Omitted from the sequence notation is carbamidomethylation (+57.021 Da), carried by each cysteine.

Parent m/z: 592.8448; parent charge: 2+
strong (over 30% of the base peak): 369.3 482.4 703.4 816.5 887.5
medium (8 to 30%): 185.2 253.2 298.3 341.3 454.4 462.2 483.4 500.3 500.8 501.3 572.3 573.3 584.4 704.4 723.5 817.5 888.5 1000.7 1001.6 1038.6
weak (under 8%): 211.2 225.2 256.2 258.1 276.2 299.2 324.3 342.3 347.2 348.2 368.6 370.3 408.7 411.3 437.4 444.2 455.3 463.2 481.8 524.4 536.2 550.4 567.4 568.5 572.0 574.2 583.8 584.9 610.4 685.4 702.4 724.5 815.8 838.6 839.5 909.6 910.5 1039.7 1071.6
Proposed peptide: LALAIIQDAEK - almost certain
Formula: C53H93N13O17; Monoisotopic mass: 1183.6812 Da; Mass error: -5.2 ppm; Intensity explained: 87%; Backbone bonds with an ion: 9 of 10; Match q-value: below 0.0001; Observed mass: 1183.675 Da
Annotated peaks:
y2+ 276.2
y3+ 347.2
y4+ 462.2
y6+ 703.4
y7+ 816.5
y8+ 887.5
y9+ 1000.7
y9++ 500.8
y10+ 1071.6
b2+ 185.2
b3+ 298.3
b4+ 369.3
b5+ 482.4
b7+ 723.5
b8+ 838.6
b9+ 909.6
b10+ 1038.6
y2-H2O+ 258.1
y5-H2O+ 572.3
y5-NH3+ 573.3
y6-H2O+ 685.4
a4+ 341.3
a5+ 454.4
a6+ 567.4
prec-H2O++ 583.8
b4+ 13C 370.3
y4+ 13C 463.2
b5+ 13C 483.4
y5-NH3+ 13C 574.2
y6+ 13C 704.4
b7+ 13C 724.5
y7+ 13C 817.5
b8+ 13C 839.5
y8+ 13C 888.5
b9+ 13C 910.5
y9+ 13C 1001.6
b10+ 13C 1039.7

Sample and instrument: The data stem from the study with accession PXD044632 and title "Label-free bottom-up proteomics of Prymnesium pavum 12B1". organism=Prymnesium parvum. Experimental condition: strain: 12B1; material: lyophilized cell pellet; extract: tryptic peptides (urea/SDS lysate). The digesting enzyme was trypsin. Tandem mass spectra were obtained on Orbitrap Fusion by means of CID fragmentation. The fragment scans are low resolution (about ±0.5 m/z).